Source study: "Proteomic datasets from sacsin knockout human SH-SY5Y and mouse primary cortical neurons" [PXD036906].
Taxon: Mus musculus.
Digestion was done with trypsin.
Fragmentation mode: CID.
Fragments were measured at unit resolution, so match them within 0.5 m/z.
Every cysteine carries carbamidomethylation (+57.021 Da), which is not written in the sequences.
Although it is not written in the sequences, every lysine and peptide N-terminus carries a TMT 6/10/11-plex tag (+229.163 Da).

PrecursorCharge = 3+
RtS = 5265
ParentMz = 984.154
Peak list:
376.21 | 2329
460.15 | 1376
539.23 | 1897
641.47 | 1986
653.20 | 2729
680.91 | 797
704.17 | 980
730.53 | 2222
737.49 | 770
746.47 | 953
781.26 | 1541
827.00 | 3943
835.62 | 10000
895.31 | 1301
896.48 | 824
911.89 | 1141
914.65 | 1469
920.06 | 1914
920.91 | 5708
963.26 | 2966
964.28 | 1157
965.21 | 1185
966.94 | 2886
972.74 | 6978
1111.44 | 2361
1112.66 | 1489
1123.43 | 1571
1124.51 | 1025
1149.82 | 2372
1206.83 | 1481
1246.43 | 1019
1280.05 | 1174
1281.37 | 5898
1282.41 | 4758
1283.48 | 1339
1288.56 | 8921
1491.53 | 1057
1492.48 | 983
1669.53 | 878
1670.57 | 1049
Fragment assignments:
- y1, 376.21
- y2, 539.23
- y3, 653.20
- y4, 781.26
- y5, 895.31
- y7, 1111.44
- y10++, 730.53
- y12++, 835.62
- y14++, 914.65
- y20++, 1246.43
- b2, 460.15
- b4, 704.17
- b7, 963.26
- b8, 1123.43
- b10, 1281.37
- b12, 1491.53
- b12++, 746.47
- b15++, 920.91
- b19++, 1149.82
- b20++, 1206.83
- b21++, 1288.56
- b11-H2O++, 680.91
- b12-H2O++, 737.49
- y5 13C, 896.48
- b7 13C, 964.28
- b8 13C, 1124.51
- b10 13C, 1282.41
- b12 13C, 1492.48
Candidate: VMPFSTACGTPLSNFESNQNYK
Reliability: 99%
Competing matches: none
Mods: only the fixed ones; Backbone bonds with an ion: 12 of 21; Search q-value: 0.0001; Species: Mus musculus; Stretches of unproven order: V1-M2, P3-F4, S5-A7, G9-T10, P11-L12, S13-F15, E16-S17